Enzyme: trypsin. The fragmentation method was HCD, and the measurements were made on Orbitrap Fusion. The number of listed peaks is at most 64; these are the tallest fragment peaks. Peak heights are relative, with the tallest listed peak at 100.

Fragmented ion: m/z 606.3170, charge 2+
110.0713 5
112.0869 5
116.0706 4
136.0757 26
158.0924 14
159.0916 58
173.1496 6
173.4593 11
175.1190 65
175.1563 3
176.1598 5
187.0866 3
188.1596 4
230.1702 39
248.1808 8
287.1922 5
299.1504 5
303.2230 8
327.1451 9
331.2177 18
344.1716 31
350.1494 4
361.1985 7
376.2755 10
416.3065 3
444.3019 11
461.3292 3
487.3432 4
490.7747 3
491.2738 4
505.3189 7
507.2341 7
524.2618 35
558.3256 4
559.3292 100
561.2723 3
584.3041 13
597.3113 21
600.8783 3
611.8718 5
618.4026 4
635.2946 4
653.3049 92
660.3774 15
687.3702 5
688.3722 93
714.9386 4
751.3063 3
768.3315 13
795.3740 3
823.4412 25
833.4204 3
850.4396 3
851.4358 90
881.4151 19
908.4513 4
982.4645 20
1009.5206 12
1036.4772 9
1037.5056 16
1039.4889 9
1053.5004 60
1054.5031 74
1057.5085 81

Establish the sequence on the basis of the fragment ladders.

The precursor at m/z 606.3170, charge 2+, has a neutral mass of 1210.619 Da.

y series, reading in from the C-terminus, initial value water plus a proton (19.018):
y1 175.1190: +156.1012 = R
y2 361.1985: +186.0795 = W
y3 524.2618: +163.0633 = Y
y4 653.3049: +129.0431 = E
y5 768.3315: +115.0266 = D
y6 881.4151: +113.0836 = L/I
Last y -> MH+ (whole peptide): 330.21 = T with the terminal +229.16

For the b series, read from the N-terminus and start from a proton (1.007):
b1 331.2177: +330.2104 = T with the terminal +229.16
b2 444.3019: +113.0842 = L/I
b3 559.3292: +115.0273 = D
b4 688.3722: +129.0430 = E
b5 851.4358: +163.0636 = Y
b6 1037.5056: +186.0698 = W
From the final b ion to the whole peptide (MH+ minus water): 156.11 = R

The peptide assignment is (+229.16)-TLDEYWR, for which the calculated mass is 1210.619 Da. Caveat: nothing in these steps tells L from I.

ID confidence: 99%
Fragment matches: 175.1190 -> y1; 361.1985 -> y2; 524.2618 -> y3; 653.3049 -> y4; 768.3315 -> y5; 881.4151 -> y6; 331.2177 -> b1; 444.3019 -> b2; 559.3292 -> b3; 688.3722 -> b4; 851.4358 -> b5; 1037.5056 -> b6; 158.0924 -> y1-NH3; 344.1716 -> y2-NH3; 507.2341 -> y3-NH3; 635.2946 -> y4-H2O; 751.3063 -> y5-NH3; 833.4204 -> b5-H2O; 303.2230 -> a1; 416.3065 -> a2; 660.3774 -> a4; 823.4412 -> a5; 1009.5206 -> a6; 597.3113 -> precursor-H2O++; 350.1494 -> internal YW; 112.0869 -> R-NH3 immonium; 136.0757 -> Y immonium; 159.0916 -> W immonium; 230.1702 -> cleaved tag